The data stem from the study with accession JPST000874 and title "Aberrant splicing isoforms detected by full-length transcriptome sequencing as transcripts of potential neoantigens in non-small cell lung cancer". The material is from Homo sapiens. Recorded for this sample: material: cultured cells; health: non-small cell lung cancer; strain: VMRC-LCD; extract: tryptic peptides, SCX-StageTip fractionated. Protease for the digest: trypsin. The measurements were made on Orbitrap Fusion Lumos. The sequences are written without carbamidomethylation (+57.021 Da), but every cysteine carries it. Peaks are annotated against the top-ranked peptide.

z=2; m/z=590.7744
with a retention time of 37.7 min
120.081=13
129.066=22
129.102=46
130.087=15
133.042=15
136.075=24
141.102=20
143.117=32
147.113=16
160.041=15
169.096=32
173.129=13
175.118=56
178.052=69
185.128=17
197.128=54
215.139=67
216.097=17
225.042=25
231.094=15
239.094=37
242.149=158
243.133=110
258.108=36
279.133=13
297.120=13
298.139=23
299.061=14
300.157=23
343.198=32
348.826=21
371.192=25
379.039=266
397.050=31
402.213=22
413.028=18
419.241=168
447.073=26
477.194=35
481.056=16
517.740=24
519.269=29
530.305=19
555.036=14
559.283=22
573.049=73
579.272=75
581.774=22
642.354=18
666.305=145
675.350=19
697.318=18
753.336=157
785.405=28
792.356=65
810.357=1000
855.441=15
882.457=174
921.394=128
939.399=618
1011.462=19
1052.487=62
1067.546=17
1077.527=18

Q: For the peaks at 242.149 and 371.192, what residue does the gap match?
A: It works out to 129.043, which fits glutamate (E) (residue mass 129.043).

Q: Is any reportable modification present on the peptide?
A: Modifications to report: none.

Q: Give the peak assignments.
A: 120.081 -> imm. F, 129.066 -> b2, 133.042 -> imm. C(cam), 175.118 -> y1, 185.128 -> internal AL, 215.139 -> internal LE-CO, 242.149 -> b3, 243.133 -> internal LE, 300.157 -> internal LEG, 343.198 -> a4, 371.192 -> b4, 402.213 -> y3-NH3, 419.241 -> y3, 517.740 -> y9-H2O²⁺, 579.272 -> y4, 581.774 -> parent-H2O²⁺, 666.305 -> y5, 753.336 -> y6, 792.356 -> y7-H2O, 810.357 -> y7, 921.394 -> y8-H2O, 939.399 -> y8, 1052.487 -> y9

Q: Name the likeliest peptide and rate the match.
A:
1. GALEGSSCPFR	99%

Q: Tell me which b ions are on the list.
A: b2, b3 and b4.